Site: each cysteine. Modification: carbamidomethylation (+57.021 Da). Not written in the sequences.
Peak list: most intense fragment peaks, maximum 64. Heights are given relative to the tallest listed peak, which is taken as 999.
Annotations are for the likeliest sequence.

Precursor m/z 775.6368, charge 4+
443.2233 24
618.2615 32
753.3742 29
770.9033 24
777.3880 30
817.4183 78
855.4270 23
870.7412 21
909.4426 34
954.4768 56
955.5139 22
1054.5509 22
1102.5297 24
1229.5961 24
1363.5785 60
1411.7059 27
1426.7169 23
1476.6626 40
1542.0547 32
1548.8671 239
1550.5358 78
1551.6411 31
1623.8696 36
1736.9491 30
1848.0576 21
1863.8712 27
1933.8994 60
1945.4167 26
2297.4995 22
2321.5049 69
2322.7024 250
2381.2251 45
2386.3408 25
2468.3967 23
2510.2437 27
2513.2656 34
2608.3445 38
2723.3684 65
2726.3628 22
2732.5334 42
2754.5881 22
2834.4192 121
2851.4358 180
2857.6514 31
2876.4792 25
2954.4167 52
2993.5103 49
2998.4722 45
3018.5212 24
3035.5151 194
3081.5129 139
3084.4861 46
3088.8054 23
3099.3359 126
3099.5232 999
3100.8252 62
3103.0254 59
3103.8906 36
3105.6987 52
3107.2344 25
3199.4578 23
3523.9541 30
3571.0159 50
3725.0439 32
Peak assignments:
| m/z | ion |
|---|---|
| 817.4183 | y7 |
| 954.4768 | y8 |
| 1363.5785 | b11 |
| 1476.6626 | b12 |
| 1623.8696 | y15 |
| 1736.9491 | y16 |
| 1933.8994 | b17 |
| 2723.3684 | y24 |
| 2834.4192 | y25-17 |
| 2851.4358 | y25 |
| 2998.4722 | y26 |
| 3099.5232 | precursor |
Putative peptide: TM[+15.9949]QNVQNHQHEIIAMAALVHHSFALDK
Estimated confidence: 0.90
Modified residues: oxidation on M2; Precursor error: +0.1 ppm; Bonds covered: 8 of 26; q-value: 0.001; From protein: DNA polymerase alpha catalytic subunit (Pola1, P33609); Position in protein: 550-576; Residues whose order the peaks leave open: N4-E11, I13-A17, L18-V19, H21-K27

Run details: Sample origin: Mus musculus. The study examines the role of Lima1 in mouse embryos and pluripotent stem cells, including its control by the naive pluripotency circuit and its function in membrane blebbing and mitochondrial energetics. This proteomics dataset identifies potential Lima1 interactors by proximity-dependent biotinylation followed by enrichment of biotinylated peptides. Sample conditions: treatment: proximity-dependent biotinylation of Lima1 interactors; extract: anti-biotin antibody enrichment of biotinylated peptides. The digesting enzyme was trypsin. Mass spectrometer used: timsTOF Pro. These are deconvoluted peaks, so an ion of higher charge, the precursor included, can appear at its 1+ m/z.